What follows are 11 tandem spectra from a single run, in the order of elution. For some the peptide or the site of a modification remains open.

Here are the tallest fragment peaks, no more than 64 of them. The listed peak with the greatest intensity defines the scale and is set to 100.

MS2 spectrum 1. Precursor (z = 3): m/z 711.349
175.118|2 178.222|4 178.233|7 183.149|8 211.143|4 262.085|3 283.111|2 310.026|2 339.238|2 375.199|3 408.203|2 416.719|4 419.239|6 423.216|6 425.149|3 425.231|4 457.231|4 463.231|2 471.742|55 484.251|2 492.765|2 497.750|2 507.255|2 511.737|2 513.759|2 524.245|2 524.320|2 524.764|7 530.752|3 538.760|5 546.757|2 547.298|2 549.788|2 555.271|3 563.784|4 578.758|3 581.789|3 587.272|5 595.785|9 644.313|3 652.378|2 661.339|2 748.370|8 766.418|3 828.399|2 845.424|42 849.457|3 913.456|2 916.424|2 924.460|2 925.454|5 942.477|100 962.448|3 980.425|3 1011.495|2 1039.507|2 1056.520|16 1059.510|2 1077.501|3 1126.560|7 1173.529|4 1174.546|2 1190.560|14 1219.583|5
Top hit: PLKGQQNM[Oxidation]YNPPSNQPFR
Reliability: very strong, 99%
Assignments: y1+ (175.118), y3+ (419.239), y4+ (547.298), y5+ (661.339), y6+ (748.370), y7+ (845.424), y7++ (423.216), y8+ (942.477), y8++ (471.742), y9+ (1056.520), y10+ (1219.583), b2+ (211.143), b3+ (339.238), b5+ (524.320), b6+ (652.378), b7+ (766.418), b8+ (913.456), b8++ (457.231), b9++ (538.760), b10+ (1190.560), b10++ (595.785), b11++ (644.313), y7-NH3+ (828.399), y8-H2O+ (924.460), y8-NH3+ (925.454), y8-NH3++ (463.231), b7-NH3++ (375.199), b8-CH4SO+ (849.457), b10-CH4SO+ (1126.560), b10-NH3+ (1173.529), b10-NH3++ (587.272), a2+ (183.149), NM[Oxidation] internal (262.085), NM[Oxidation]Y internal (425.149), PPSNQ internal (524.245)

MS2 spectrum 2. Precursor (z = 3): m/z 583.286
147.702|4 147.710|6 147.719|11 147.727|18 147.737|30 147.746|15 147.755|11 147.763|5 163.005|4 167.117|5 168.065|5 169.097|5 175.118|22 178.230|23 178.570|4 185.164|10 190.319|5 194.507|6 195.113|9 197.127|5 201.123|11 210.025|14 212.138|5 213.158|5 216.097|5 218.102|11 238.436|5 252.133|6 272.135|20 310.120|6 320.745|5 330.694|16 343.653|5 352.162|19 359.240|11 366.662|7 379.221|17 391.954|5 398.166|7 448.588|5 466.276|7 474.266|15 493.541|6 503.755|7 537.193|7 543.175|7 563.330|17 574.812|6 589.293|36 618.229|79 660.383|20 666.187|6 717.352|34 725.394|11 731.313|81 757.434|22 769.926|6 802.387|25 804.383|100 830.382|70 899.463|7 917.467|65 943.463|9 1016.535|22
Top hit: RN[Deamidated]GC[Carbamidomethyl]EIVLSQDDAIR selected as M+1
Reliability: strong, 90%
Assignments: y1+ (175.118), y3+ (359.240), y4+ (474.266), y5+ (589.293), y6+ (717.352), y7+ (804.383), y8+ (917.467), y9+ (1016.535), b2+ (272.135), b5+ (618.229), b6+ (731.313), b7+ (830.382), b8+ (943.463), y8-H2O+ (899.463), a7+ (802.387), IV-CO internal (185.164), LS internal (201.123), IV internal (213.158), SQ internal (216.097)

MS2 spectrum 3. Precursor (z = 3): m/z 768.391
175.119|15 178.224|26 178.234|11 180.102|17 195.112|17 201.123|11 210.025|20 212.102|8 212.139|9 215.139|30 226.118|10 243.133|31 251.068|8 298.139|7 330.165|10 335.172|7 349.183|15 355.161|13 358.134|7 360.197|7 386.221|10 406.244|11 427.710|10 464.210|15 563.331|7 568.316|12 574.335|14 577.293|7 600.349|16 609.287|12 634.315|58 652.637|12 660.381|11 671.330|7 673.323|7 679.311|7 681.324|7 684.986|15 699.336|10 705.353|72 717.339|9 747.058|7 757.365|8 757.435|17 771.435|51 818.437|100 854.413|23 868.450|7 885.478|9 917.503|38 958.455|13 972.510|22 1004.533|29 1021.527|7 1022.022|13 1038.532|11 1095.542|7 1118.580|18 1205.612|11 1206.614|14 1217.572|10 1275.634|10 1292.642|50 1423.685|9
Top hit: IM[Oxidation]GDLKEEGLDLSNPEELKR selected as M+1
Reliability: strong, 90%
Assignments: y1+ (175.119), y6+ (771.435), y6++ (386.221), y7+ (885.478), y8+ (972.510), y18++ (1021.527), b11+ (1217.572), b11++ (609.287), y7-NH3+ (868.450), b14-H2O++ (757.365), y18++ 13C (1022.022)

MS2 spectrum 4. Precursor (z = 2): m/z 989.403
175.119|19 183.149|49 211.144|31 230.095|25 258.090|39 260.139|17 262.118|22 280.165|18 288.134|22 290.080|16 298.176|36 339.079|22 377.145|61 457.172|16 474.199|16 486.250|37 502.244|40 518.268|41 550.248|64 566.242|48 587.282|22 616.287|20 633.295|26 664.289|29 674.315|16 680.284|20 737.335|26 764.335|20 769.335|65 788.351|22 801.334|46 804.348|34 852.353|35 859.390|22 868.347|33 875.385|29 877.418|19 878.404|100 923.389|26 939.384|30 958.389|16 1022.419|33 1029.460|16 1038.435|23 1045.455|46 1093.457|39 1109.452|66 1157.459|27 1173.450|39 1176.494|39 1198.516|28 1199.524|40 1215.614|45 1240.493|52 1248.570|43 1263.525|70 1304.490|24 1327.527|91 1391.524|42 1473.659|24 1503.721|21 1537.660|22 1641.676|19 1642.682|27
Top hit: FNDPLSMSM[Dioxidation]AGMNPMM[Oxidation]R
Reliability: weak, 45%
Other possibilities: FNDPLSMSM[Dioxidation]AGMNPM[Oxidation]MR, weak, 45%
The site of the modification is ambiguous.
Assignments for the leading candidate: y1+ (175.119), y4+ (550.248), y5+ (664.289), y7+ (852.353), y8+ (923.389), y10+ (1173.450), y11+ (1304.490), y12+ (1391.524), y14++ (801.334), b2+ (262.118), b3+ (377.145), b4+ (474.199), b5+ (587.282), b6+ (674.315), y4-CH4SO+ (486.250), y7-CH4SO+ (788.351), y8-CH4SO+ (859.390), y9-CH4SO+ (1022.419), y10-CH4SO+ (1109.452), y11-CH4SO+ (1240.493), y12-CH4SO+ (1327.527), y14-CH4SO+ (1537.660), y14-CH4SO++ (769.335), b4-NH3+ (457.172), PLS-H2O internal (280.165), PLS internal (298.176)

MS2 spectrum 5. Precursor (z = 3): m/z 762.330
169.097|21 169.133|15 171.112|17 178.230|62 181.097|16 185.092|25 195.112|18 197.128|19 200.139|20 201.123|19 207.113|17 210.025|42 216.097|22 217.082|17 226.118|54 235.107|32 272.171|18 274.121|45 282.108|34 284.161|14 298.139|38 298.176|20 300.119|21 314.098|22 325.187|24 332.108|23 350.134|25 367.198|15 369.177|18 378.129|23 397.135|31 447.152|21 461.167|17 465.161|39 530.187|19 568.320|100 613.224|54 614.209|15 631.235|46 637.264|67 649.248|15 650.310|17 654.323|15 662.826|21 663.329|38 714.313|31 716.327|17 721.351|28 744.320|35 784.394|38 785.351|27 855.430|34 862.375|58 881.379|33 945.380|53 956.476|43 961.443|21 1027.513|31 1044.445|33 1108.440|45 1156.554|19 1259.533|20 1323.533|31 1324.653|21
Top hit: LC[Carbamidomethyl]FTDPQVSQYC[Carbamidomethyl]AGMESYK selected as M+1
Reliability: strong, 90%
Assignments: y6+ (714.313), y7+ (785.351), y8+ (945.380), y9+ (1108.440), y11+ (1323.533), b2+ (274.121), b5+ (637.264), b7+ (862.375), b8+ (961.443)

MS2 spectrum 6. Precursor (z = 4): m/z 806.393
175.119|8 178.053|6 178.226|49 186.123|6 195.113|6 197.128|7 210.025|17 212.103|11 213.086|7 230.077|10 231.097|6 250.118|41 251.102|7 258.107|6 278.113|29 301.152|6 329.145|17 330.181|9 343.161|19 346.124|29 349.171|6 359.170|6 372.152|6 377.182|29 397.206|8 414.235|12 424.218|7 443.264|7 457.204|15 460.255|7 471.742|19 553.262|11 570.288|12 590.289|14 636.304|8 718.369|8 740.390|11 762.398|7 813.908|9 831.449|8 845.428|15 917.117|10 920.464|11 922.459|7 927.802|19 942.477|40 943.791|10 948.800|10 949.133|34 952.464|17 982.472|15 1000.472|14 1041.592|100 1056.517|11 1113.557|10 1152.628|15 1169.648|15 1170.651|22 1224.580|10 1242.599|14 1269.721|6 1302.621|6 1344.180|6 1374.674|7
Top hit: NYVPPSFQRPLKGQQ[Deamidated]NM[Oxidation]YNPPSNQPFR selected as M+1
Reliability: weak, 45%
Other possibilities: NYVPPSFQRPLKGQ[Deamidated]QNM[Oxidation]YNPPSNQPFR selected as M+1, weak, 40%; anything else, very weak, 15%
Assignments for the leading candidate: y1+ (175.119), y7+ (845.428), y8+ (942.477), y8++ (471.742), y9+ (1056.517), y23++ (1374.674), y24+++ (949.133), b2+ (278.113), b3+ (377.182), y11-CH4SO+ (1302.621), b3-H2O+ (359.170), b4-NH3+ (457.204), a2+ (250.118), QQ[Deamidated]N internal (372.152)

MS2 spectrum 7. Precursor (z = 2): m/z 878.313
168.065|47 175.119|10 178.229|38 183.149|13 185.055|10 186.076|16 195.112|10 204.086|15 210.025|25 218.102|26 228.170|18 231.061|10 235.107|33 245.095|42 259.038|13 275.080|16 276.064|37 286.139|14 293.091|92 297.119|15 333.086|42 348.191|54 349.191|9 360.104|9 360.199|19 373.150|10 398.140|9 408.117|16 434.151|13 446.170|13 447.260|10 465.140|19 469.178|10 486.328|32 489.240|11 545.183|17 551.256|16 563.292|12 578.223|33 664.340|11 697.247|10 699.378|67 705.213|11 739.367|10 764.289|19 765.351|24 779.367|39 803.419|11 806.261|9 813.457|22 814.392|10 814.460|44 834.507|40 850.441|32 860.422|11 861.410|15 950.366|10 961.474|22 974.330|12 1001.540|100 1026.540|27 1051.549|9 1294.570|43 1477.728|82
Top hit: N[Deamidated]DEGQC[Carbamidomethyl]TWGELGDC[Carbamidomethyl]N
Reliability: strong, 95%
Assignments: y2+ (293.091), y3+ (408.117), y4+ (465.140), y5+ (578.223), y7+ (764.289), y8+ (950.366), b2+ (231.061), b3+ (360.104), b5+ (545.183), b6+ (705.213), b7+ (806.261), y2-H2O+ (275.080), y2-NH3+ (276.064), b8-H2O+ (974.330)

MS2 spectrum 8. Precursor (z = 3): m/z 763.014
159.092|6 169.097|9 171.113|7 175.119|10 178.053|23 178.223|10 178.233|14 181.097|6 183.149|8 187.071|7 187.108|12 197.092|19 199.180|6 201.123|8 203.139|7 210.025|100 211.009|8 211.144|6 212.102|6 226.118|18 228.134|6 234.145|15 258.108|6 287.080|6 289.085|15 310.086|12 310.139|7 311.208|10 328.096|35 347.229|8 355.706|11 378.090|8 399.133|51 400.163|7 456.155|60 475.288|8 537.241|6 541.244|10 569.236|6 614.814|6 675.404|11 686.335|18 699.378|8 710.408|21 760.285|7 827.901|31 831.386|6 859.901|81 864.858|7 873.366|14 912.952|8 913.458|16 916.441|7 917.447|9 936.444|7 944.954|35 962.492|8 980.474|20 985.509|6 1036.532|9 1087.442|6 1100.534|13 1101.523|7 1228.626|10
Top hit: C[Pyro-carbamidomethyl]SPAGIGC[Carbamidomethyl]C[Carbamidomethyl]LKDYM[Oxidation]SLQLSK
Reliability: moderate, 70%
Other possibilities: anything else, very weak, 30%
Assignments: y2+ (234.145), y3+ (347.229), y4+ (475.288), y6+ (675.404), y8+ (985.509), y9+ (1100.534), y10+ (1228.626), y10++ (614.814), y13++ (831.386), y14++ (859.901), y15++ (916.441), y16++ (944.954), y17++ (980.474), y18+++ (686.335), b3+ (328.096), b4+ (399.133), b5+ (456.155), b6+ (569.236), y9-CH4SO+ (1036.532), y14-CH4SO++ (827.901), y16-CH4SO++ (912.952), y16-NH3++ (936.444), b3-H2O+ (310.086), a6+ (541.244), PA internal (169.097), GI internal (171.113), SL internal (201.123), PAG internal (226.118), GIG internal (228.134), GC[Carbamidomethyl]C[Carbamidomethyl] internal (378.090), y16-CH4SO++ 13C (913.458)

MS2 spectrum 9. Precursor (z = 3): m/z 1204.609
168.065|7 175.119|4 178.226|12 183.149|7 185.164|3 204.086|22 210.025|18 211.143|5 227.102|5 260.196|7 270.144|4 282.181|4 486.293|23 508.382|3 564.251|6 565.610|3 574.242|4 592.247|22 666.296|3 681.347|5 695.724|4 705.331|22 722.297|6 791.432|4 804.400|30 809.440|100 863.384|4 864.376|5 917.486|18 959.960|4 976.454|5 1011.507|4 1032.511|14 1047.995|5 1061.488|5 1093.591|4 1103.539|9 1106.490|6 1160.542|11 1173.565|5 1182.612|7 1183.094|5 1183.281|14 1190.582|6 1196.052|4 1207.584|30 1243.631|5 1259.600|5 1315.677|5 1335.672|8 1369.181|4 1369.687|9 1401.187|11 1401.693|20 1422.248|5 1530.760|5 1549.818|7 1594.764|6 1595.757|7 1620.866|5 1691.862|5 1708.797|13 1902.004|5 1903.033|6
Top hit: AN[Deamidated]GQTHIVIDASSMGLNPLAATLKPGEDPPEPEIK
Reliability: strong, 85%
Other possibilities: anything else, very weak, 15%
Assignments: y2+ (260.196), y4+ (486.293), y7+ (809.440), y11+ (1207.584), y12+ (1335.672), y14+ (1549.818), y15+ (1620.866), y16+ (1691.862), y18+ (1902.004), y21++ (1093.591), y7-H2O+ (791.432), b6-H2O+ (592.247), b7-H2O+ (705.331), b8-H2O+ (804.400), b9-H2O+ (917.486), b10-H2O+ (1032.511), b11-H2O+ (1103.539), b12-H2O+ (1190.582), PL-CO internal (183.149), PL internal (211.143), PE internal (227.102), PLA internal (282.181)

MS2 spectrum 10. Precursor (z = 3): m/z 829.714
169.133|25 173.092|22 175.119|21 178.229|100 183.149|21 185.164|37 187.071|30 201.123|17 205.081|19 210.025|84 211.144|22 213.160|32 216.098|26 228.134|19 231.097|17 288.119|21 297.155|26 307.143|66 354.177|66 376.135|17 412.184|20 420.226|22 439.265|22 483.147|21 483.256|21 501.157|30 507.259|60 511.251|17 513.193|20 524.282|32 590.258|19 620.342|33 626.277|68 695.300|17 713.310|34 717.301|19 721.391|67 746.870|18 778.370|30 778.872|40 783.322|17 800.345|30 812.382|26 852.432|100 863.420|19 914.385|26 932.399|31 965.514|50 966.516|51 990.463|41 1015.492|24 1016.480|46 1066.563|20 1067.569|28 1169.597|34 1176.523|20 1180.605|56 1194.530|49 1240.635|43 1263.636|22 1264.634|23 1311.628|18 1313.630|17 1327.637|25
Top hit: ATQDN[Deamidated]TSVNPMM[Oxidation]NTLMTLSLC[Carbamidomethyl]K
Reliability: weak, 50%
Other possibilities: ATQDNTSVN[Deamidated]PMM[Oxidation]NTLMTLSLC[Carbamidomethyl]K, very weak, 15%; ATQ[Deamidated]DNTSVNPMM[Oxidation]NTLMTLSLC[Carbamidomethyl]K, very weak, 15%; ATQ[Deamidated]DNTSVNPM[Oxidation]MNTLMTLSLC[Carbamidomethyl]K, very weak, 10%
The site of the modification is ambiguous.
Assignments for the leading candidate: y2+ (307.143), y3+ (420.226), y4+ (507.259), y5+ (620.342), y6+ (721.391), y7+ (852.432), y8+ (965.514), y8++ (483.256), y9+ (1066.563), y10+ (1180.605), y11+ (1327.637), y13++ (778.370), b2+ (173.092), b9+ (932.399), y11-CH4SO+ (1263.636), b5-H2O+ (513.193), b8-H2O+ (800.345), b9-H2O+ (914.385), PMM[Oxidation] internal (376.135), y13++ 13C (778.872), y8+ 13C (966.516), y11-CH4SO+ 13C (1264.634)

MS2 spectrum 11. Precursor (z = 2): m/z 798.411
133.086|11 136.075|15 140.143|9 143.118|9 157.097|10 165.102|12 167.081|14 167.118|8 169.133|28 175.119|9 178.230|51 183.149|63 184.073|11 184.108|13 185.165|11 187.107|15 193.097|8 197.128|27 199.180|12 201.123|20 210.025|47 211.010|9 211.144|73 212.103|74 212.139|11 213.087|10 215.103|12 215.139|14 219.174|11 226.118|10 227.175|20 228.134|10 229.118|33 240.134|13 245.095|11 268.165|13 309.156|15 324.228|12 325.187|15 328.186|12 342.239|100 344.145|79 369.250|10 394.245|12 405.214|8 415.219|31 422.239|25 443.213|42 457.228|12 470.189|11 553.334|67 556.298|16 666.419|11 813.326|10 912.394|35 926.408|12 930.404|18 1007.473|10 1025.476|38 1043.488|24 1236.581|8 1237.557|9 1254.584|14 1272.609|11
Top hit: VEDVIDDGSLPNPLL
Reliability: very strong, 99%
Assignments: y3+ (342.239), y5+ (553.334), y6+ (666.419), b2+ (229.118), b3+ (344.145), b4+ (443.213), b5+ (556.298), b9+ (930.404), b10+ (1043.488), b12+ (1254.584), y2-H2O+ (227.175), y3-H2O+ (324.228), b9-H2O+ (912.394), b10-H2O+ (1025.476), b12-H2O+ (1236.581), b12-NH3+ (1237.557), a2+ (201.123), a4+ (415.219), PNP internal (309.156), LPN internal (325.187), DVI internal (328.186), LPNP internal (422.239), EDVI internal (457.228)

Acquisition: Biological source: Magallana hongkongensis. Recorded for this sample: material: larval shell; time: larva. Proteins were digested with trypsin. The peptide ions were fragmented by HCD; the mass spectrometer was Orbitrap Fusion Lumos.